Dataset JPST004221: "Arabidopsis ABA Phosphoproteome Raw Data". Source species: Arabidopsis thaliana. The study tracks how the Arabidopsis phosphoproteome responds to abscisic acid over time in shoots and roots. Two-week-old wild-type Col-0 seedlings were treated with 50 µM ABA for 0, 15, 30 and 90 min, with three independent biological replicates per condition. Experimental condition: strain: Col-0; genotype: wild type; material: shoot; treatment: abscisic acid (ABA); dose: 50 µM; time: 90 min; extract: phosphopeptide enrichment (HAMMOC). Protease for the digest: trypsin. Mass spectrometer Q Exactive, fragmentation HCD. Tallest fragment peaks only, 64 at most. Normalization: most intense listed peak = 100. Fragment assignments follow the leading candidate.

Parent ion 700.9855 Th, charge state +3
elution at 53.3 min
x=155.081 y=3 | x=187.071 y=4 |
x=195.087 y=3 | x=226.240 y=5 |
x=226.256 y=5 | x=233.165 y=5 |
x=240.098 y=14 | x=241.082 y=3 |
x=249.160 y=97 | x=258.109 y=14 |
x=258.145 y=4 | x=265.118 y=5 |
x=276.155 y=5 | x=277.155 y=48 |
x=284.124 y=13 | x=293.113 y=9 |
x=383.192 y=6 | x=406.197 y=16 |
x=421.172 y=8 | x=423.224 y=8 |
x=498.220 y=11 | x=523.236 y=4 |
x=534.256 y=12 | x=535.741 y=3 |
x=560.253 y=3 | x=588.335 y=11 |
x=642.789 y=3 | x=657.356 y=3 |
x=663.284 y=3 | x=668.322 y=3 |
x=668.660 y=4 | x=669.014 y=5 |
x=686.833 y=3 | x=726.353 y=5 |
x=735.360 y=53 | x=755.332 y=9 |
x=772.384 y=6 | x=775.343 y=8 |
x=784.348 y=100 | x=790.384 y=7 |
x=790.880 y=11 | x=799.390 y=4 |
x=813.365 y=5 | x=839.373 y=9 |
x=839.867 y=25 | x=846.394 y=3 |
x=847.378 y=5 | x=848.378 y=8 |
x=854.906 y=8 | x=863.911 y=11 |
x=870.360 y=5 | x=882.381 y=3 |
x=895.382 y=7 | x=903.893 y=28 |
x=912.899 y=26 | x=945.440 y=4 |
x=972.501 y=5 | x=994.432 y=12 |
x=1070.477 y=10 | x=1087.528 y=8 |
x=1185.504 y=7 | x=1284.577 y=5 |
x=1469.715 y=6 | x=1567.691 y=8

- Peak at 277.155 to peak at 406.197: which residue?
  The peaks are 129.042 apart, matching glutamate (E) with residue mass 129.043.

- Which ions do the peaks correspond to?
  276.16 y2, 588.34 y5, 755.33 y6, 870.36 y7, 1070.48 y9, 535.74 y9^2, 1185.50 y10, 1284.58 y11, 642.79 y11^2, 1567.69 y14, 784.35 y14^2, 848.38 y15^2, 912.90 y16^2, 994.43 y17^2, 663.28 y17^3, 277.16 b2, 406.20 b3, 534.26 b4, 258.15 y2-H2O, 657.36 y6-H3PO4, 772.38 y7-H3PO4, 972.50 y9-H3PO4, 1087.53 y10-H3PO4, 686.83 y13-H3PO4^2, 1469.72 y14-H3PO4, 735.36 y14-H3PO4^2, 775.34 y14-H2O^2, 799.39 y15-H3PO4^2, 839.37 y15-H2O^2, 839.87 y15-NH3^2, 863.91 y16-H3PO4^2, 903.89 y16-H2O^2, 945.44 y17-H3PO4^2, 249.16 a2, 668.32 prec-H3PO4^3, 155.08 internal PG, 187.07 internal GE, 240.10 internal EQ-H2O, 258.11 internal EQ, 265.12 internal YE-CO, 284.12 internal PGE, 293.11 internal YE, 383.19 internal PGEV, 421.17 internal YEQ, 498.22 internal PGEVD, 668.66 prec-H3PO4^3 13C

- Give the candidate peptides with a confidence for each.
  LYEQPGEVDSLDS[+79.9663]PSKEK 98%